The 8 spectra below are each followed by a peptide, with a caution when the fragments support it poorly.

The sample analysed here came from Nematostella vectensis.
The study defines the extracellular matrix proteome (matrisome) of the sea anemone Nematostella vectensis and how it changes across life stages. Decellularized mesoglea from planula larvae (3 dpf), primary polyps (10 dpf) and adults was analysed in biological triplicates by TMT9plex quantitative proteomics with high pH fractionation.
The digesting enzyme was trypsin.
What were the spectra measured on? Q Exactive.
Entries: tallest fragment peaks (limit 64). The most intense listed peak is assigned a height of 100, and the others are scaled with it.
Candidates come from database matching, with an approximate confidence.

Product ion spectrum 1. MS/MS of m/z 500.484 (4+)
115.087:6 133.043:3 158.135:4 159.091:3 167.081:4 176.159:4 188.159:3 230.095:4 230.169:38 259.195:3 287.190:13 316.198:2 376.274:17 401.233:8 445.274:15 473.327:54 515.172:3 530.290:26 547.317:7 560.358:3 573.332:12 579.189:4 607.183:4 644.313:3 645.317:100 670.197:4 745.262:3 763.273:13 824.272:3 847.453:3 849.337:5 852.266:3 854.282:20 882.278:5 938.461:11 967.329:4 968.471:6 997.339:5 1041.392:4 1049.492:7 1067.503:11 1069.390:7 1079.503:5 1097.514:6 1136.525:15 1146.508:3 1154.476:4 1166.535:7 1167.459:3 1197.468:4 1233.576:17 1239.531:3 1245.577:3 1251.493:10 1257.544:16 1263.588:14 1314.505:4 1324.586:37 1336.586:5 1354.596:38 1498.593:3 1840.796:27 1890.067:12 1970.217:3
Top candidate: [TMT6plex]-GWGDPC[Carbamidomethyl]ELC[Carbamidomethyl]PSPK[TMT6plex] + a calcium ion in place of two protons (+37.947 Da) (site open)
Conf.: 90%
Identified fragments:
115.087:6 [?] 133.043:3 [immonium C(cam)] 158.135:4 [?] 159.091:3 [immonium W] 167.081:4 [?] 176.159:4 [?] 188.159:3 [?] 230.095:4 [?] 230.169:38 [tag ion] 259.195:3 [a1] 287.190:13 [b1] 316.198:2 [?] 376.274:17 [y1] 401.233:8 [?] 445.274:15 [a2] 473.327:54 [y2] 515.172:3 [?] 530.290:26 [b3] 547.317:7 [?] 560.358:3 [y3] 573.332:12 [?] 579.189:4 [?] 607.183:4 [?] 644.313:3 [?] 645.317:100 [b4] 670.197:4 [?] 745.262:3 [?] 763.273:13 [?] 824.272:3 [?] 847.453:3 [?] 849.337:5 [?] 852.266:3 [?] 854.282:20 [?] 882.278:5 [?] 938.461:11 [?] 967.329:4 [?] 968.471:6 [?] 997.339:5 [?] 1041.392:4 [a7] 1049.492:7 [?] 1067.503:11 [?] 1069.390:7 [b7] 1079.503:5 [y7-H2O] 1097.514:6 [y7] 1136.525:15 [?] 1146.508:3 [?] 1154.476:4 [?] 1166.535:7 [?] 1167.459:3 [?] 1197.468:4 [?] 1233.576:17 [?] 1239.531:3 [y8-H2O] 1245.577:3 [?] 1251.493:10 [?] 1257.544:16 [y8] 1263.588:14 [?] 1314.505:4 [?] 1324.586:37 [?] 1336.586:5 [y9-H2O] 1354.596:38 [y9] 1498.593:3 [?] 1840.796:27 [?] 1890.067:12 [?] 1970.217:3 [?]

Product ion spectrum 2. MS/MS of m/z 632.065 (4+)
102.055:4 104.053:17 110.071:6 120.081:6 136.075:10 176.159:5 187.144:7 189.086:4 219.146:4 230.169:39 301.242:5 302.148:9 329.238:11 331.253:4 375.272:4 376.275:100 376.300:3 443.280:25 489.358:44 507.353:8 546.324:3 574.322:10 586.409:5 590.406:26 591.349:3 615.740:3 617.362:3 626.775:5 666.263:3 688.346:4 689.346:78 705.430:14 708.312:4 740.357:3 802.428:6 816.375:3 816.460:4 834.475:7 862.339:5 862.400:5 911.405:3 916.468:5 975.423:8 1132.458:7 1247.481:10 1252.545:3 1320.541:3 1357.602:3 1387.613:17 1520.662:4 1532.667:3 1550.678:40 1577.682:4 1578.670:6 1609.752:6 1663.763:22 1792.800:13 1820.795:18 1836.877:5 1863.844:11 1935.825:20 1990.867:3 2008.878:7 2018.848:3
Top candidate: no confident match

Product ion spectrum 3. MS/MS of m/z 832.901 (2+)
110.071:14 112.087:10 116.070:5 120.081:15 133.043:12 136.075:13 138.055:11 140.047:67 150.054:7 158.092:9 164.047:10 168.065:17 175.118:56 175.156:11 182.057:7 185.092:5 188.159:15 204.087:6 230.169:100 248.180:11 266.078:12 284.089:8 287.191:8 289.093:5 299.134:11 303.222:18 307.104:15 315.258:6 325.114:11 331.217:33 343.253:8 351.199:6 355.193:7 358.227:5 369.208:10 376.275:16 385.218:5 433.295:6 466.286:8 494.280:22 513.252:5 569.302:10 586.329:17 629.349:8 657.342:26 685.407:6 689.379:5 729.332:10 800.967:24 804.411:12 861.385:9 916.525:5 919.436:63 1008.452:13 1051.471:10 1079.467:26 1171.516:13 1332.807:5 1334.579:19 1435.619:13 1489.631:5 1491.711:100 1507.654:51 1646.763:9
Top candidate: [TMT6plex]-TYYFDC[Carbamidomethyl]PSNLR
Conf.: 99%
Modified residues: a TMT 6/10/11-plex tag on the N-terminus and carbamidomethylation on C6 | Chemical formula: C72[13C]4H110N17[15N]O22S | Monoisotopic mass: 1663.7867 Da | Share of listed intensity explained: 50% | Peptide ends: one end was not made by the enzyme
Identified fragments:
110.071:14 [?] 112.087:10 [immonium R-NH3] 116.070:5 [?] 120.081:15 [immonium F] 133.043:12 [immonium C(cam)] 136.075:13 [immonium Y] 138.055:11 [?] 140.047:67 [?] 150.054:7 [?] 158.092:9 [y1-NH3] 164.047:10 [?] 168.065:17 [?] 175.118:56 [y1] 175.156:11 [?] 182.057:7 [?] 185.092:5 [?] 188.159:15 [?] 204.087:6 [?] 230.169:100 [tag ion] 248.180:11 [?] 266.078:12 [?] 284.089:8 [?] 287.191:8 [?] 289.093:5 [?] 299.134:11 [int PSN] 303.222:18 [a1] 307.104:15 [?] 315.258:6 [?] 325.114:11 [?] 331.217:33 [b1] 343.253:8 [?] 351.199:6 [?] 355.193:7 [?] 358.227:5 [?] 369.208:10 [?] 376.275:16 [?] 385.218:5 [y3-NH3] 433.295:6 [?] 466.286:8 [a2] 494.280:22 [b2] 513.252:5 [?] 569.302:10 [y5-NH3] 586.329:17 [y5] 629.349:8 [a3] 657.342:26 [b3] 685.407:6 [?] 689.379:5 [?] 729.332:10 [y6-NH3] 800.967:24 [?] 804.411:12 [b4] 861.385:9 [y7] 916.525:5 [?] 919.436:63 [b5] 1008.452:13 [y8] 1051.471:10 [a6] 1079.467:26 [b6] 1171.516:13 [y9] 1332.807:5 [?] 1334.579:19 [y10] 1435.619:13 [?] 1489.631:5 [?] 1491.711:100 [?] 1507.654:51 [?] 1646.763:9 [?]

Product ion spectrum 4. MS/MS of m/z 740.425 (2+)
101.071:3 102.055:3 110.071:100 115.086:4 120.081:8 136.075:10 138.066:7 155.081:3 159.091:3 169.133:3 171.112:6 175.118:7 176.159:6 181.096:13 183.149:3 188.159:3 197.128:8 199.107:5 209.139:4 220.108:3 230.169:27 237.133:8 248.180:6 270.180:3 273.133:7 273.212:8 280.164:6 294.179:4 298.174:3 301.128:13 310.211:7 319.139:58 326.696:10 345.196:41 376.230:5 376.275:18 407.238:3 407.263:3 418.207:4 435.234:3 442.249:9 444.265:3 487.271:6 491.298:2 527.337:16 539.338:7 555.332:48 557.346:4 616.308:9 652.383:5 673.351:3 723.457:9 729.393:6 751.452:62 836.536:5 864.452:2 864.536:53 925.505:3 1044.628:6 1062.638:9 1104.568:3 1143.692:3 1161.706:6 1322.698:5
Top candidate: [TMT6plex]-DPIPVLPTVHY
Conf.: 99%
Modified residues: a TMT 6/10/11-plex tag on the N-terminus | Chemical formula: C68[13C]4H111N14[15N]O18 | Monoisotopic mass: 1478.8336 Da | Share of listed intensity explained: 79% | Peptide ends: one end was not made by the enzyme
Identified fragments:
101.071:3 [?] 102.055:3 [?] 110.071:100 [immonium H] 115.086:4 [?] 120.081:8 [?] 136.075:10 [immonium Y] 138.066:7 [?] 155.081:3 [?] 159.091:3 [?] 169.133:3 [int PV-CO] 171.112:6 [int PT-CO] 175.118:7 [?] 176.159:6 [?] 181.096:13 [int PT-H2O] 183.149:3 [?] 188.159:3 [?] 197.128:8 [int PV] 199.107:5 [int PT] 209.139:4 [int VH-CO] 220.108:3 [?] 230.169:27 [tag ion] 237.133:8 [int VH] 248.180:6 [?] 270.180:3 [?] 273.133:7 [?] 273.212:8 [?] 280.164:6 [int PTV-H2O] 294.179:4 [?] 298.174:3 [int PTV] 301.128:13 [y2-H2O] 310.211:7 [int IPV] 319.139:58 [y2] 326.696:10 [?] 345.196:41 [b1] 376.230:5 [?] 376.275:18 [?] 407.238:3 [?] 407.263:3 [int PIPV] 418.207:4 [y3] 435.234:3 [int PTVH] 442.249:9 [b2] 444.265:3 [?] 487.271:6 [?] 491.298:2 [?] 527.337:16 [a3] 539.338:7 [?] 555.332:48 [b3] 557.346:4 [?] 616.308:9 [y5] 652.383:5 [b4] 673.351:3 [?] 723.457:9 [a5] 729.393:6 [y6] 751.452:62 [b5] 836.536:5 [a6] 864.452:2 [?] 864.536:53 [b6] 925.505:3 [y8] 1044.628:6 [b8-H2O] 1062.638:9 [b8] 1104.568:3 [?] 1143.692:3 [b9-H2O] 1161.706:6 [b9] 1322.698:5 [?]

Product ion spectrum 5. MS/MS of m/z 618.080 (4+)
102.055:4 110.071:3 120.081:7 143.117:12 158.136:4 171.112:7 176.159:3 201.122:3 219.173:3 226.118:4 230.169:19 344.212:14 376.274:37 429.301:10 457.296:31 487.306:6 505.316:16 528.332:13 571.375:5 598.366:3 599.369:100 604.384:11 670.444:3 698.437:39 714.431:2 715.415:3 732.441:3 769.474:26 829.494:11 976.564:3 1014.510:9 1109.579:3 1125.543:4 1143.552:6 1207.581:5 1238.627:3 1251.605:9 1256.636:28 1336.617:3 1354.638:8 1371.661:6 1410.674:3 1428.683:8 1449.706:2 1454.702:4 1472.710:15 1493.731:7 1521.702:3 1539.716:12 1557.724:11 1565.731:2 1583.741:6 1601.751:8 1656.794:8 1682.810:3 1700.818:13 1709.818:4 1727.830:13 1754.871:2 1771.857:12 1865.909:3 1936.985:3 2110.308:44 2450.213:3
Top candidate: [TMT6plex]-NIAAVAVETDIEFPQVEK[TMT6plex] with a calcium ion in place of two protons (+37.947 Da) (unlocalised)
Conf.: 90%
Identified fragments:
102.055:4 [immonium E] 110.071:3 [?] 120.081:7 [immonium F] 143.117:12 [int AV-CO] 158.136:4 [?] 171.112:7 [int AV] 176.159:3 [?] 201.122:3 [?] 219.173:3 [?] 226.118:4 [int PQ] 230.169:19 [tag ion] 344.212:14 [b1] 376.274:37 [y1] 429.301:10 [a2] 457.296:31 [b2] 487.306:6 [y2-H2O] 505.316:16 [y2] 528.332:13 [b3] 571.375:5 [a4] 598.366:3 [?] 599.369:100 [b4] 604.384:11 [y3] 670.444:3 [a5] 698.437:39 [b5] 714.431:2 [y4-H2O] 715.415:3 [y4-NH3] 732.441:3 [y4] 769.474:26 [b6] 829.494:11 [y5] 976.564:3 [y6] 1014.510:9 [?] 1109.579:3 [?] 1125.543:4 [y7-H2O] 1143.552:6 [y7] 1207.581:5 [?] 1238.627:3 [y8-H2O] 1251.605:9 [?] 1256.636:28 [y8] 1336.617:3 [?] 1354.638:8 [y9-NH3] 1371.661:6 [y9] 1410.674:3 [?] 1428.683:8 [?] 1449.706:2 [?] 1454.702:4 [y10-H2O] 1472.710:15 [y10] 1493.731:7 [b12] 1521.702:3 [?] 1539.716:12 [?] 1557.724:11 [?] 1565.731:2 [?] 1583.741:6 [y11-H2O] 1601.751:8 [y11] 1656.794:8 [?] 1682.810:3 [y12-H2O] 1700.818:13 [y12] 1709.818:4 [?] 1727.830:13 [?] 1754.871:2 [?] 1771.857:12 [y13] 1865.909:3 [b15] 1936.985:3 [?] 2110.308:44 [?] 2450.213:3 [?]

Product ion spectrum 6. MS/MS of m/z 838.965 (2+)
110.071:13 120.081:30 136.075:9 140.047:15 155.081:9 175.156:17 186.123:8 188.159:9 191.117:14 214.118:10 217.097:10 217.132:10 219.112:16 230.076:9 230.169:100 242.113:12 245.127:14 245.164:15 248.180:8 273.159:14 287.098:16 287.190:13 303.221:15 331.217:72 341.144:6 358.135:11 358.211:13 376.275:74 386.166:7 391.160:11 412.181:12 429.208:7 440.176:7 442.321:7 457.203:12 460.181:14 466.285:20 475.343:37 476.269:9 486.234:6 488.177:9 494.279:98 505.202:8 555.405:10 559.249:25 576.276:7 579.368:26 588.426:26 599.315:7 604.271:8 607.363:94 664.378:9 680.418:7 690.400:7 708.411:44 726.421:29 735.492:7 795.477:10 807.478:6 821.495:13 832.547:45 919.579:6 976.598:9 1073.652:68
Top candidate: FAGDNVPGSPFLVK[TMT6plex]
Conf.: 99%
Modified residues: a TMT 6/10/11-plex tag on K14 | Chemical formula: C76[13C]4H122N17[15N]O21 | Monoisotopic mass: 1675.9136 Da | Share of listed intensity explained: 42%
Identified fragments:
110.071:13 [?] 120.081:30 [immonium F] 136.075:9 [?] 140.047:15 [?] 155.081:9 [?] 175.156:17 [?] 186.123:8 [?] 188.159:9 [?] 191.117:14 [a2] 214.118:10 [?] 217.097:10 [?] 217.132:10 [?] 219.112:16 [b2] 230.076:9 [?] 230.169:100 [tag ion] 242.113:12 [int PGS] 245.127:14 [?] 245.164:15 [?] 248.180:8 [?] 273.159:14 [?] 287.098:16 [int GDN] 287.190:13 [?] 303.221:15 [?] 331.217:72 [?] 341.144:6 [?] 358.135:11 [int AGDN] 358.211:13 [int PFL] 376.275:74 [y1] 386.166:7 [int GDNV] 391.160:11 [b4] 412.181:12 [?] 429.208:7 [?] 440.176:7 [?] 442.321:7 [?] 457.203:12 [?] 460.181:14 [?] 466.285:20 [?] 475.343:37 [y2] 476.269:9 [?] 486.234:6 [int PGSPF] 488.177:9 [b5-NH3] 494.279:98 [?] 505.202:8 [b5] 555.405:10 [?] 559.249:25 [?] 576.276:7 [a6] 579.368:26 [?] 588.426:26 [y3] 599.315:7 [int PGSPFL] 604.271:8 [b6] 607.363:94 [?] 664.378:9 [?] 680.418:7 [?] 690.400:7 [?] 708.411:44 [?] 726.421:29 [?] 735.492:7 [y4] 795.477:10 [?] 807.478:6 [?] 821.495:13 [?] 832.547:45 [y5] 919.579:6 [y6] 976.598:9 [y7] 1073.652:68 [y8]

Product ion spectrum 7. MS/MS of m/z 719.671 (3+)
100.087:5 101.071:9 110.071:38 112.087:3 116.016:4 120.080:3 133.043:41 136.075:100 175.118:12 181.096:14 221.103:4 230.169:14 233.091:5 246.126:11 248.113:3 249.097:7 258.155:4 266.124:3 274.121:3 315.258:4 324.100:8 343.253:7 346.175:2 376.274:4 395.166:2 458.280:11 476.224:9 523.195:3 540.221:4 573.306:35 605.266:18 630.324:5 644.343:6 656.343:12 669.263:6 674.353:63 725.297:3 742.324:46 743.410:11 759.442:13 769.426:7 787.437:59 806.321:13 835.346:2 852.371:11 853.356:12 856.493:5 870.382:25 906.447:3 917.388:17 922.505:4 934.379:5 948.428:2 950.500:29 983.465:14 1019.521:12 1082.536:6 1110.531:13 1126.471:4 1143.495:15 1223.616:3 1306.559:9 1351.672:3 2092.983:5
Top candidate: [TMT6plex]-IDDTIYC[Carbamidomethyl]IQHEW[Dioxidation]M[Oxidation]R
Conf.: 90%
Modified residues: a TMT 6/10/11-plex tag on the N-terminus, carbamidomethylation on C7, dioxidation on W12 and oxidation on M13 | Chemical formula: C90[13C]4H142N23[15N]O30S2 | Monoisotopic mass: 2155.9870 Da | Share of listed intensity explained: 82%
Identified fragments:
100.087:5 [?] 101.071:9 [immonium Q] 110.071:38 [immonium H] 112.087:3 [immonium R-NH3] 116.016:4 [?] 120.080:3 [?] 133.043:41 [immonium C(cam)] 136.075:100 [immonium Y] 175.118:12 [y1] 181.096:14 [?] 221.103:4 [?] 230.169:14 [tag ion] 233.091:5 [?] 246.126:11 [int C[Carbamidomethyl]I-CO] 248.113:3 [?] 249.097:7 [?] 258.155:4 [y2-CH4SO] 266.124:3 [int QH] 274.121:3 [int C[Carbamidomethyl]I] 315.258:4 [a1] 324.100:8 [int YC[Carbamidomethyl]] 343.253:7 [b1] 346.175:2 [?] 376.274:4 [?] 395.166:2 [int QHE] 458.280:11 [b2] 476.224:9 [y3-CH4SO] 523.195:3 [y3-NH3] 540.221:4 [y3] 573.306:35 [b3] 605.266:18 [y4-CH4SO] 630.324:5 [?] 644.343:6 [?] 656.343:12 [b4-H2O] 669.263:6 [y4] 674.353:63 [b4] 725.297:3 [?] 742.324:46 [y10²⁺] 743.410:11 [?] 759.442:13 [a5] 769.426:7 [b5-H2O] 787.437:59 [b5] 806.321:13 [y5] 835.346:2 [?] 852.371:11 [?] 853.356:12 [?] 856.493:5 [?] 870.382:25 [y6-CH4SO] 906.447:3 [?] 917.388:17 [?] 922.505:4 [a6] 934.379:5 [y6] 948.428:2 [?] 950.500:29 [b6] 983.465:14 [y7-CH4SO] 1019.521:12 [?] 1082.536:6 [a7] 1110.531:13 [b7] 1126.471:4 [?] 1143.495:15 [y8-CH4SO] 1223.616:3 [b8] 1306.559:9 [y9-CH4SO] 1351.672:3 [b9] 2092.983:5 [?]

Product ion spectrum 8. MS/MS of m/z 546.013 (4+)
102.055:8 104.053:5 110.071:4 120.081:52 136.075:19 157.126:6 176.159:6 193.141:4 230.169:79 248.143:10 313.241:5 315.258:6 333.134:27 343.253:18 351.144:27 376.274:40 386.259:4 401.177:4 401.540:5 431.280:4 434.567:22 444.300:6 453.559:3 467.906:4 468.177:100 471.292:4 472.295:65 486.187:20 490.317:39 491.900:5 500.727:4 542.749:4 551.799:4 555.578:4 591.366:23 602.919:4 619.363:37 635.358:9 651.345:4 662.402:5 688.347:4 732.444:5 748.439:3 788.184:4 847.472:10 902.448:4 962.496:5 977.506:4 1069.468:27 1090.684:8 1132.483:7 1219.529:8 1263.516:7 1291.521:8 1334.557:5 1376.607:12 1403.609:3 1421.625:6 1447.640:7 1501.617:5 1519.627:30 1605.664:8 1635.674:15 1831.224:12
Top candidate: no peptide assigned